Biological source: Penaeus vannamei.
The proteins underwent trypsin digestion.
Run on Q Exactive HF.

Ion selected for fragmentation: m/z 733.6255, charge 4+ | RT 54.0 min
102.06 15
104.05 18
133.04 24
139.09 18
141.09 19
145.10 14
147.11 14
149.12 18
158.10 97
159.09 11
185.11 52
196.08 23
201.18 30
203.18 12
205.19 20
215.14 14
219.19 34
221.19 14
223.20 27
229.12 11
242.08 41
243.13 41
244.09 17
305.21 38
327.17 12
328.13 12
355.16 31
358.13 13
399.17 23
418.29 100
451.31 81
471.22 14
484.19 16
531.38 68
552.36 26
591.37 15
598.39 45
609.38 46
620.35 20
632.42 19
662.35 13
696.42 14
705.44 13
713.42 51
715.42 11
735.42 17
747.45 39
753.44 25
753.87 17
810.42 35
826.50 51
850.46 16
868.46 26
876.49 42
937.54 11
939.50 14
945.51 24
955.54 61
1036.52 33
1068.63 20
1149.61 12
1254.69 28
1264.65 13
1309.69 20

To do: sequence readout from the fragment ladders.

The precursor is at m/z 733.6255, its charge is 4+, and its neutral mass is 2930.473 Da.

y series, read from the C-terminus, starting from water plus a proton (19.018):
y1 451.31: +432.29 = K(+304.21)
y2 552.36: +101.05 = T
y3 609.38: +57.02 = G
y4 696.42: +87.04 = S
y5 753.44: +57.02 = G
y6 868.46: +115.02 = D
y7 939.50: +71.04 = A
Gap from the last y ion to MH+: 1991.98 = a gap of unknown composition

The b series is read from the N-terminus and starts from a proton (1.007):
b1 418.29: +417.28 = L/I with the terminal +304.21
b2 531.38: +113.09 = L/I
b3 632.42: +101.04 = T
b4 747.45: +115.03 = D
b5 876.49: +129.04 = E
b6 1036.52: +160.03 = C(+57.02)
b7 1149.61: +113.09 = L/I
b8 1264.65: +115.04 = D

Across the two ladders, b 1264.65 to the complement of y 939.50: 728.34 = a gap of unknown composition

Result: (itraq8)-LLTDEC(cam)LD(728.34 Da)ADGSGTK(itraq8), incomplete where a mass is shown. L is written for L/I.

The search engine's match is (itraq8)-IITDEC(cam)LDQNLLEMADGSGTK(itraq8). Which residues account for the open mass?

Gap 728.34 -> QNLLEM (728.353)
The whole peptide comes to 2930.483 Da, against 2930.473 measured.

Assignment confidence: secure
Annotation: 102.06 imm. E, 104.05 imm. M, 133.04 imm. C(cam), 244.09 int(ADG), 358.13 int(DQN), 418.29 b_1, 451.31 y_1, 471.22 int(LDQN), 531.38 b_2, 552.36 y_2, 591.37 y_3-H2O, 609.38 y_3, 632.42 b_3, 696.42 y_4, 735.42 y_5-H2O, 747.45 b_4, 753.44 y_5, 850.46 y_6-H2O, 868.46 y_6, 876.49 b_5, 939.50 y_7, 1036.52 b_6, 1149.61 b_7, 1264.65 b_8